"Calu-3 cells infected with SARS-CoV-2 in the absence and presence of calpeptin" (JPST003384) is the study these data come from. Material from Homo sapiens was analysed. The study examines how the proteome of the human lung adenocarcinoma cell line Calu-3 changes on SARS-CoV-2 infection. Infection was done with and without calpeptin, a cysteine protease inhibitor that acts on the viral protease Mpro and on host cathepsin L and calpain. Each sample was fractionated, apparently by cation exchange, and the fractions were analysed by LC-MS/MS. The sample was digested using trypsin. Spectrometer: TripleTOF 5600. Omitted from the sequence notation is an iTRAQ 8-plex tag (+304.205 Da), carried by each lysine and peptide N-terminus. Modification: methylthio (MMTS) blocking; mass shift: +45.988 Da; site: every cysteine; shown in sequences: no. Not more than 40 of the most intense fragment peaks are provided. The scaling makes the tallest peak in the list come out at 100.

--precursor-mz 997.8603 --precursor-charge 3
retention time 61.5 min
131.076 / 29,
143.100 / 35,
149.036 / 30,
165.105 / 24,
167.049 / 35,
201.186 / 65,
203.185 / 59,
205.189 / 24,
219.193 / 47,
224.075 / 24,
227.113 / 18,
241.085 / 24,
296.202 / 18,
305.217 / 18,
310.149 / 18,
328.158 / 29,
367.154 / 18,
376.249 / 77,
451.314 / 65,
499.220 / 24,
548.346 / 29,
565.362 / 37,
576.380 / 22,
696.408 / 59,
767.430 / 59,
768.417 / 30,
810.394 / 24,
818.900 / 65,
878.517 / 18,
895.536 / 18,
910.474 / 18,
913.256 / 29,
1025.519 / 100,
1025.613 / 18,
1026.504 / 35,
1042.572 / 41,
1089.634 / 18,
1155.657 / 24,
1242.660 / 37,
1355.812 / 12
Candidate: AVTGYNDPETGNIISLFQAMNK [0.90]
Modifications: only the fixed ones
Chemical formula: C118[13C]14H211N33[15N]2O41S
Theoretical neutral mass: 2990.5633 Da
Mass error: -1.4 ppm
Matched intensity: 36%
Protein's organism: Homo sapiens
Precursor neutral mass: 2990.559 Da
Fragment assignments:
131.076 / 29 "n/a",
143.100 / 35 "n/a",
149.036 / 30 "n/a",
165.105 / 24 "n/a",
167.049 / 35 "n/a",
201.186 / 65 "n/a",
203.185 / 59 "n/a",
205.189 / 24 "n/a",
219.193 / 47 "n/a",
224.075 / 24 "n/a",
227.113 / 18 "n/a",
241.085 / 24 "n/a",
296.202 / 18 "n/a",
305.217 / 18 "n/a",
310.149 / 18 "n/a",
328.158 / 29 "n/a",
367.154 / 18 "n/a",
376.249 / 77 "b1",
451.314 / 65 "y1",
499.220 / 24 "n/a",
548.346 / 29 "n/a",
565.362 / 37 "y2",
576.380 / 22 "n/a",
696.408 / 59 "y3",
767.430 / 59 "y4",
768.417 / 30 "n/a",
810.394 / 24 "n/a",
818.900 / 65 "n/a",
878.517 / 18 "n/a",
895.536 / 18 "n/a",
910.474 / 18 "n/a",
913.256 / 29 "n/a",
1025.519 / 100 "b7",
1025.613 / 18 "n/a",
1026.504 / 35 "n/a",
1042.572 / 41 "y6",
1089.634 / 18 "n/a",
1155.657 / 24 "y7",
1242.660 / 37 "y8",
1355.812 / 12 "n/a"